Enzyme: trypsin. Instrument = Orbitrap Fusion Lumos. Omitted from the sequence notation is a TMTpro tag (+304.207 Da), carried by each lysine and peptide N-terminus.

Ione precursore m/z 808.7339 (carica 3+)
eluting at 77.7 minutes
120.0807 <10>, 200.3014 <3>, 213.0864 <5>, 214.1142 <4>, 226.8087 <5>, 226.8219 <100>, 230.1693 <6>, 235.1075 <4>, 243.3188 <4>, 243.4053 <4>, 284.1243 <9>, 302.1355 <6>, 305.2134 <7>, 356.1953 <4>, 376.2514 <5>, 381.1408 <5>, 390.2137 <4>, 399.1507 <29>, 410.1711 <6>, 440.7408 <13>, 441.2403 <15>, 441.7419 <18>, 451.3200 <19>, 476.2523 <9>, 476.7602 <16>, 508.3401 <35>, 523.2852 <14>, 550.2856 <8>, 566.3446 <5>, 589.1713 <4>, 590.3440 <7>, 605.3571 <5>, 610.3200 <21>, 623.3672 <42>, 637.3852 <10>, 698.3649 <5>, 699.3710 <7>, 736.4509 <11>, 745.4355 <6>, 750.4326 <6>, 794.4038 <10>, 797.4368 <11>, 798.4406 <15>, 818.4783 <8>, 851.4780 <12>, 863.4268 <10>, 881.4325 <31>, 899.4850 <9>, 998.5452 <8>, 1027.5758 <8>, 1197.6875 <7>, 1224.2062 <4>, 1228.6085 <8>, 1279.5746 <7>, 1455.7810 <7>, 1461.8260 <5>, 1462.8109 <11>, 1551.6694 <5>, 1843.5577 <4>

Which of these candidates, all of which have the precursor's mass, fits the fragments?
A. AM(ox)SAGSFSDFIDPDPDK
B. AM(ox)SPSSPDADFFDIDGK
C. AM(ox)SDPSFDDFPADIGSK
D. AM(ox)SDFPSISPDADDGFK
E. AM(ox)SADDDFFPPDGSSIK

B = AM(ox)SPSSPDADFFDIDGK. The number of matched b and y ions is 5 for A, 12 for B, 4 for C, 4 for D and 4 for E.

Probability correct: 99%
Identified fragments: 120.0807 -> imm(F), 284.1243 -> PDA internal, 305.2134 -> intact tag, 376.2514 -> b1, 399.1507 -> PDAD internal, 410.1711 -> DFF internal, 451.3200 -> y1, 508.3401 -> y2, 523.2852 -> b2, 605.3571 -> y3-H2O, 610.3200 -> b3, 623.3672 -> y3, 736.4509 -> y4, 794.4038 -> b5, 851.4780 -> y5, 863.4268 -> b6-H2O, 881.4325 -> b6, 998.5452 -> y6, 1279.5746 -> b10